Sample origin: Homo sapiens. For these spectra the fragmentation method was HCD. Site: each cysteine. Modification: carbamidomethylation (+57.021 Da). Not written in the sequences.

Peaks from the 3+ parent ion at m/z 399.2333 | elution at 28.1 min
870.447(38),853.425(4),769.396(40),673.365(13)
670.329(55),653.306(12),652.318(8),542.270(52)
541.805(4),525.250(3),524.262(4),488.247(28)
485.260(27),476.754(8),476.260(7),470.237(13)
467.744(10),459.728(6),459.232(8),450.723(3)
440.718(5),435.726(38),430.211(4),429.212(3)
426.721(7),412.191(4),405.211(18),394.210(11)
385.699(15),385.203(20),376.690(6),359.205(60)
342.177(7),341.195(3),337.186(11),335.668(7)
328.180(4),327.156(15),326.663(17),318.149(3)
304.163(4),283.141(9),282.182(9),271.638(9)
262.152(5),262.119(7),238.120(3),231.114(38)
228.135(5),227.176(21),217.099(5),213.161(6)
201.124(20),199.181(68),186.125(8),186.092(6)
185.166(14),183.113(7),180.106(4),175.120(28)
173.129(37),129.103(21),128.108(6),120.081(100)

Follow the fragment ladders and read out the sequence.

Precursor neutral mass is 1194.678 Da (m/z 399.2333, charge state 3+).

The y ions, taken from the C-terminus, build up from water plus a proton (19.018):
y1 175.120: +156.102 = R
y2 304.163: +129.043 = E
y3 405.211: +101.048 = T
y4 542.270: +137.059 = H
y5 670.329: +128.059 = Q
y6 769.396: +99.067 = V
y7 870.447: +101.051 = T
Remainder from the last y ion to MH+: 325.24 = unidentified residues

From these steps alone: [325.24]TVQHTER.

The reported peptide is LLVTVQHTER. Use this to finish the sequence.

The gap of 325.24 is LLV, calculated 325.237.
Total: 1194.672 Da calculated, 1194.678 Da from the precursor.

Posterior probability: 0.99
Peaks accounted for: {"173.129": "internal VT-CO", "175.120": "y1", "183.113": "internal VT-H2O", "185.166": "internal LV-CO", "199.181": "a2", "201.124": "internal VT", "213.161": "internal LV", "227.176": "b2", "228.135": "internal VQ", "271.638": "y4(2+)", "304.163": "y2", "326.663": "y5-H2O(2+)", "327.156": "y5-NH3(2+)", "335.668": "y5(2+)", "376.690": "y6-NH3(2+)", "385.203": "y6(2+)", "405.211": "y3", "426.721": "y7-H2O(2+)", "435.726": "y7(2+)", "476.260": "y8-H2O(2+)", "485.260": "y8(2+)", "524.262": "y4-H2O", "541.805": "y9(2+)", "542.270": "y4", "652.318": "y5-H2O", "653.306": "y5-NH3", "670.329": "y5", "769.396": "y6", "853.425": "y7-NH3", "870.447": "y7"}